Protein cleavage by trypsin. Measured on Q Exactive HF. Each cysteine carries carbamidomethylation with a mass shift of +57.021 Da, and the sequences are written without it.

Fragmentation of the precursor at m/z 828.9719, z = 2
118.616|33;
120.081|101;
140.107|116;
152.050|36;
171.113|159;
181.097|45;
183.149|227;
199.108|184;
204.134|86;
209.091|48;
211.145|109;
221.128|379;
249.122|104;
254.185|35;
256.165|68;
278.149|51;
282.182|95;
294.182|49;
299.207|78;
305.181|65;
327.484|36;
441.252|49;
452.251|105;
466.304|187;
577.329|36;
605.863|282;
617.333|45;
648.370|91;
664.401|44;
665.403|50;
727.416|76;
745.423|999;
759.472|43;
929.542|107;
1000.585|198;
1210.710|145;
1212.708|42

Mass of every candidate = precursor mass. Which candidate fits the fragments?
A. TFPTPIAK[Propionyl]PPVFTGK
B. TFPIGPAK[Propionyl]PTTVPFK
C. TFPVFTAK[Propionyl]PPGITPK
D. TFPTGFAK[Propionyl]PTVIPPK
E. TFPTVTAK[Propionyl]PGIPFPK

It's A: TFPTPIAK[Propionyl]PPVFTGK. How many b and y ions does each candidate match? 11 for A, 2 for B, 2 for C, 3 for D and 3 for E.

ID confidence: 0.90
Peak labels:
120.08 → imm. F
171.11 → int. PT-CO
181.10 → int. PT-H2O
183.15 → int. PI-CO
199.11 → int. PT
204.13 → y2+
211.15 → int. PI
221.13 → a2+
249.12 → b2+
254.19 → int. K[Propionyl]P-CO
256.17 → int. AK[Propionyl]
282.18 → int. K[Propionyl]P
294.18 → int. PPV
305.18 → y3+
441.25 → int. PPVF
452.25 → y4+
466.30 → int. PIAK[Propionyl]
605.86 → y11++
648.37 → y6+
664.40 → int. PTPIAK[Propionyl]
727.42 → b13++
745.42 → y7+
929.54 → y8+
1000.59 → y9+
1210.71 → y11+